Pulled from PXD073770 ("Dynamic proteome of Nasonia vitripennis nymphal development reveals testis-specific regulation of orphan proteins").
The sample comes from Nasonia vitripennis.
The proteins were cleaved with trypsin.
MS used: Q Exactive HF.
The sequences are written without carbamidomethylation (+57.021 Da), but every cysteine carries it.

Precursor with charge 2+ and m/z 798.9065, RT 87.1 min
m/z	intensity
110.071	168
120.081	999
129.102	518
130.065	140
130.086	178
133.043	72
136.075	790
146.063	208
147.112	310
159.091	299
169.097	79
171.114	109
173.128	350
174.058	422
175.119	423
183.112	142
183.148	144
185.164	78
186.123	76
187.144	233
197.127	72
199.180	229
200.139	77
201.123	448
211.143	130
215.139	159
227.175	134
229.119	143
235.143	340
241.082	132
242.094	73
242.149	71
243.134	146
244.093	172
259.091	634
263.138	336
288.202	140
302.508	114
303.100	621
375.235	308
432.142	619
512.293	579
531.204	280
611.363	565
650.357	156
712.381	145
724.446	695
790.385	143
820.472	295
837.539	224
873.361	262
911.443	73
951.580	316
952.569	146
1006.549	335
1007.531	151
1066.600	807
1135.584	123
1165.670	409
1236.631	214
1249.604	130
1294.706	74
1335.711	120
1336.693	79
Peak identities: 175.119 is y1, 288.202 is y2, 375.235 is y3, 512.293 is y4, 611.363 is y5, 724.446 is y6, 837.539 is y7, 951.580 is y8, 1066.600 is y9, 1165.670 is y10, 1294.706 is y11, 712.381 is y12^2+, 174.058 is b1, 303.100 is b2, 432.142 is b3, 873.361 is b7, 146.063 is a1, 790.385 is precursor-NH3^2+, 173.128 is internal SL-CO, 183.112 is internal SL-H2O, 199.180 is internal II-CO, 201.123 is internal SL, 227.175 is internal II, 229.119 is internal EV, 241.082 is internal EE-H2O, 259.091 is internal EE, 110.071 is imm(H)
Peptide matches:
1. (+42.01)-MEEVDNIIVHSLR (0.99)
Modified residues: acetylation on the N-terminus
Bonds covered: 12 of 12
Neutral mass: 1595.798 Da
Order not fixed by the main ion series: none
Likely interfering peptide: YVVTEWGIASLFGR [z=2] - 263.138 is b2, 650.357 is y6, 820.472 is y8, 1006.549 is y9, 1135.584 is y10, 1236.631 is y11, 1335.711 is y12